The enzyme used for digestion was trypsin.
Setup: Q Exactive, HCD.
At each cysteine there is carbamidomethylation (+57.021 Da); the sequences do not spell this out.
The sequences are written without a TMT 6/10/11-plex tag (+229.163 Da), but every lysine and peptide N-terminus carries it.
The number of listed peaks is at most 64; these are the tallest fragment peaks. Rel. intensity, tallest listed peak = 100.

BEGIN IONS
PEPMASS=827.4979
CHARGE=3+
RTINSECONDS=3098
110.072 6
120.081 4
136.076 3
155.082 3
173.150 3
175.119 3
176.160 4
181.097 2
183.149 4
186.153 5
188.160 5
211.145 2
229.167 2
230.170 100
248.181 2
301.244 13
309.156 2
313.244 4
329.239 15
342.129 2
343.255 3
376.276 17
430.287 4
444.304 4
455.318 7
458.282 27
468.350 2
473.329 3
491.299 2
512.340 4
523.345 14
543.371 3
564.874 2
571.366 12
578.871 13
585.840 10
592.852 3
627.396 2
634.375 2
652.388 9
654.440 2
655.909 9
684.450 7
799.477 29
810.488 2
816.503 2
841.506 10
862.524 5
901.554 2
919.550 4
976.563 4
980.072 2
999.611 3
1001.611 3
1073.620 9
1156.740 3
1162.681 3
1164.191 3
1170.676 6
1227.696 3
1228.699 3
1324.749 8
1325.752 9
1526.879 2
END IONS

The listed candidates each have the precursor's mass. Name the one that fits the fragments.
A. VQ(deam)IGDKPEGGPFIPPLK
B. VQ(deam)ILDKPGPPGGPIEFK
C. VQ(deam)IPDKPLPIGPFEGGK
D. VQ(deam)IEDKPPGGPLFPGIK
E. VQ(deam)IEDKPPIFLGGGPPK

B. The b and y ions that match come to 4 for A, 21 for B, 4 for C, 4 for D and 7 for E.

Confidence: confident
Ions assigned:
- immonium F, 120.081
- int(PG), 155.082
- int(PI-CO), 183.149
- int(PI), 211.145
- intact tag, 230.170
- a1, 301.244
- int(GPPG), 309.156
- b1, 329.239
- y1, 376.276
- a2, 430.287
- int(KP), 455.318
- b2, 458.282
- int(KPG), 512.340
- y2, 523.345
- a3, 543.371
- b3, 571.366
- b6 2+, 578.871
- y9 2+, 585.840
- b7 2+, 627.396
- y3-H2O, 634.375
- y3, 652.388
- b8 2+, 655.909
- b4, 684.450
- b5, 799.477
- y12 2+, 841.506
- y5, 862.524
- y6, 919.550
- y7, 976.563
- y8, 1073.620
- b6, 1156.740
- y9, 1170.676
- y10, 1227.696
- y10 13C, 1228.699
- y11, 1324.749
- y11 13C, 1325.752